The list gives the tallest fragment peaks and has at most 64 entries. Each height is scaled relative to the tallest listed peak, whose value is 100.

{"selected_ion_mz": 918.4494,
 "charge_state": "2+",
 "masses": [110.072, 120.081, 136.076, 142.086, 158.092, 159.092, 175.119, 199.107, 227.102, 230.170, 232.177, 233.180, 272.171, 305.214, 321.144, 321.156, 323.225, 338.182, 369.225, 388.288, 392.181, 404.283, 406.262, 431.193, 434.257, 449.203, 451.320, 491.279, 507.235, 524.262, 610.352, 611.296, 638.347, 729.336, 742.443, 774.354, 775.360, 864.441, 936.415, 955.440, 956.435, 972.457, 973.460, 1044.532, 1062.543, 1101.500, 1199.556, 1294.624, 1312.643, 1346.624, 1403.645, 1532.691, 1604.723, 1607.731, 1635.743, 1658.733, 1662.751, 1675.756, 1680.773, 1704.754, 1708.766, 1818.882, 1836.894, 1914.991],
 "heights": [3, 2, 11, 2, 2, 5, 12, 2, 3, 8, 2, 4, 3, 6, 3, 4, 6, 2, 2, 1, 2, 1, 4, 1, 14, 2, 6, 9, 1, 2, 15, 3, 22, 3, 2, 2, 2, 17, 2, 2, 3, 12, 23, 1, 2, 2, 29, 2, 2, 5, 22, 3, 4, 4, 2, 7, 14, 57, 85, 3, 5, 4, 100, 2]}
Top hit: (+304.21)-EGFPEPTYSWYR
Reliability: almost certain, 99%
PTMs: a TMTpro tag on the N-terminus | Molecular formula: C81[13C]7H119N17[15N]2O24 | Monoisotopic mass: 1834.8851 Da | Explained intensity: 27% | Backbone bonds with an ion: 10 of 11 | Protein: Junctional adhesion molecule C-like (LOC103065701, A0A9F2WI40) | Residues whose order the peaks leave open: P6-T7
Peaks accounted for: 175.119 = y(1), 338.182 = y(2), 524.262 = y(3), 611.296 = y(4), 774.354 = y(5), 972.457 = y(7), 1101.500 = y(8), 434.257 = b(1), 491.279 = b(2), 638.347 = b(3), 864.441 = b(5), 1062.543 = b(7), 1312.643 = b(9), 158.092 = y(1)-NH3, 321.156 = y(2)-NH3, 507.235 = y(3)-NH3, 955.440 = y(7)-NH3, 1044.532 = b(7)-H2O, 1294.624 = b(9)-H2O, 406.262 = a(1), 610.352 = a(3), 431.193 = int. GFPE, 449.203 = int. PTYS, 120.081 = immonium F, 136.076 = immonium Y, 159.092 = immonium W, 305.214 = cleaved tag, 775.360 = y(5) 13C

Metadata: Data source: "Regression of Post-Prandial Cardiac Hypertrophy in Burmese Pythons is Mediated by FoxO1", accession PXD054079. This sample is of Python bivittatus origin. Sample conditions: material: heart ventricle tissue; mixed: pooled feeding timepoints (TMT multiplex). Protein cleavage by trypsin. Spectra were acquired on Q Exactive HF-X. The software merged each recognised isotope cluster into one peak at charge 1.